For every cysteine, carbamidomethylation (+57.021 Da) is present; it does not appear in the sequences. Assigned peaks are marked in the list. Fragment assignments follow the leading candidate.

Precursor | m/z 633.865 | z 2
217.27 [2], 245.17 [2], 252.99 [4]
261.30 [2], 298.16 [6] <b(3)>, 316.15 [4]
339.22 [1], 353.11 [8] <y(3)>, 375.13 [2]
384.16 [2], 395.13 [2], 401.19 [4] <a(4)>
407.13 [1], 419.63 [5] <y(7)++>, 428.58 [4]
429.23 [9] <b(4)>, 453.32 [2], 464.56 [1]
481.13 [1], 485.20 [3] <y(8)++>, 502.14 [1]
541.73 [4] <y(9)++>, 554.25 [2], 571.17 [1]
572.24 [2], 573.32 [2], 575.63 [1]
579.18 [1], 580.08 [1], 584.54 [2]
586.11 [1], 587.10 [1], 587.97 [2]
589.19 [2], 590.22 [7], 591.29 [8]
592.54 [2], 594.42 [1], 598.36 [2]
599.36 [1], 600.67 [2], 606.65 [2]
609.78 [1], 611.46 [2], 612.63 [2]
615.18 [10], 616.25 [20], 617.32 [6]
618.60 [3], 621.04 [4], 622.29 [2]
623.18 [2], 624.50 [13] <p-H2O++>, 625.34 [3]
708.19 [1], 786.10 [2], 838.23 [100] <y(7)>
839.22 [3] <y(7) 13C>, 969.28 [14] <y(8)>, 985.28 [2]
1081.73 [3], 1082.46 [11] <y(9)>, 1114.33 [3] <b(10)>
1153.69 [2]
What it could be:
#1 IALMPLFQAEK[+6.0201] [0.99]
Calculated monoisotopic mass: 1265.7149 Da
Backbone bonds with an ion: 5 of 10
Protein's organism: Mus musculus
Order not shown by the fragments: I1-A2, P5-Q8, A9-E10

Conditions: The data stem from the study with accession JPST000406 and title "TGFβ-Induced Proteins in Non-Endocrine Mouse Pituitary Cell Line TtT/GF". Sample source (organism): Mus musculus. Enzyme used for proteolysis: trypsin. Analysis was carried out on LTQ Orbitrap. Expect fragment mass errors of up to 0.5 m/z.